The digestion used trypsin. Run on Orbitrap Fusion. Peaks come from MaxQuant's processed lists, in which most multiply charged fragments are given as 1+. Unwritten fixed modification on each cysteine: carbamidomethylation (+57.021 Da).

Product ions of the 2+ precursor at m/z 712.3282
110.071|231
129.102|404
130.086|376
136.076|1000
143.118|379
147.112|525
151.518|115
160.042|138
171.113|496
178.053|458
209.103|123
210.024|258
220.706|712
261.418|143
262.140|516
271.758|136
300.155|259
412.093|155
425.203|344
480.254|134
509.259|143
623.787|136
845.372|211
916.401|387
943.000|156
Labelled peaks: 147.112 is y1 +K, 262.140 is y2 +D, 425.203 is y3 +Y, 845.372 is y6 +EQY, 916.401 is y7 +A, 171.113 is b2 +VA, 300.155 is b3 +E, 129.102 is y1-18, 130.086 is y1-17, 143.118 is a2, 209.103 is internal-AH, 110.071 is immonium H, 136.076 is immonium Y
Top hit: VAEAHAEQYYDK - very strong, 99%
Mods: none; Chemical formula: C63H90N16O22; Error: +0.2 ppm; Intensity explained: 66%; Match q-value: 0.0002; Residues the ladder does not order: V1-A2, A4-H5, E7-Y9